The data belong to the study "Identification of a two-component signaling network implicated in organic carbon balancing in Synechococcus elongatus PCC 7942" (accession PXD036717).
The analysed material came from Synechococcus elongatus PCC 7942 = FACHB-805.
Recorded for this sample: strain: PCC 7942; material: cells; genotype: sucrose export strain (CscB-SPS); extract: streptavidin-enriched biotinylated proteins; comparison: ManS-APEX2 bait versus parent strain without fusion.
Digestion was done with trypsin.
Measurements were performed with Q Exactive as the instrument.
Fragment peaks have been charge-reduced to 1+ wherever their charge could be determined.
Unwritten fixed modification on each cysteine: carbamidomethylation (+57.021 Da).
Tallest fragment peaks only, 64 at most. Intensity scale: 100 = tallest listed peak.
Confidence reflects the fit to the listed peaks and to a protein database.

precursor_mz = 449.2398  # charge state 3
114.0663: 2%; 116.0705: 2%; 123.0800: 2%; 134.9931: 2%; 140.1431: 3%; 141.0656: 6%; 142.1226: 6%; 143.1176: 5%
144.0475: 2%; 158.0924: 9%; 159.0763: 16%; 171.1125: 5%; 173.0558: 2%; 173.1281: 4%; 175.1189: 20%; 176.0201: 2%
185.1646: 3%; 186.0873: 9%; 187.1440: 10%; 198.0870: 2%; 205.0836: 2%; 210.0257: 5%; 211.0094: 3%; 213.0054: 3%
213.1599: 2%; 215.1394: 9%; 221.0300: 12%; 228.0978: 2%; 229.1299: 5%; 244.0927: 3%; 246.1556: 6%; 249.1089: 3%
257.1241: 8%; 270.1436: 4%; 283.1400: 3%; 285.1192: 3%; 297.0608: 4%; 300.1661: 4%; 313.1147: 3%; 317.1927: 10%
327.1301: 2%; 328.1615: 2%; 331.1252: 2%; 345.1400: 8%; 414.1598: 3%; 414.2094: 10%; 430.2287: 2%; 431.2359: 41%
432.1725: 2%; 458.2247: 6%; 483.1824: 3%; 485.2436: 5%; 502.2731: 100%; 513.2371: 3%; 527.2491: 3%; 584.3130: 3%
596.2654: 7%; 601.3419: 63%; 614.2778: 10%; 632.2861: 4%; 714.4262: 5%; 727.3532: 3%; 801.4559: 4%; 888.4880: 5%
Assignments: 175.1189 y1 +R; 246.1556 y2 +A; 317.1927 y3 +A; 431.2359 y4 +N; 502.2731 y5 +A; 601.3419 y6 +V; 714.4262 y7 +I; 801.4559 y8 +S; 888.4880 y9 +S; 215.1394 b2 +IT; 458.2247 b5 +GN(deam)A; 632.2861 b7 +SS; 158.0924 y1-NH3; 229.1299 y2-NH3; 300.1661 y3-NH3; 414.2094 y4-NH3; 485.2436 y5-NH3; 584.3130 y6-NH3; 527.2491 b6-H2O; 614.2778 b7-H2O; 187.1440 a2; 430.2287 a5; 141.0656 int. TG-H2O; 143.1176 int. VA-CO; 159.0763 int. TG; 171.1125 int. VA; 173.0558 int. GN(deam); 185.1646 int. IV-CO; 186.0873 int. AN; 213.1599 int. IV; 244.0927 int. GN(deam)A; 257.1241 int. ANA; 328.1615 int. ANAA; 331.1252 int. GN(deam)AS; 345.1400 int. TGN(deam)A
Proposed sequence: ITGN(deam)ASSIVANAAR, probability 0.95
Mods: deamidation on N4
Calculated mass: 1344.6997 Da
Intensity explained: 81%
Bonds covered: 10 of 13
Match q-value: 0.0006
Stretches of unproven order: I1-T2, G3-A5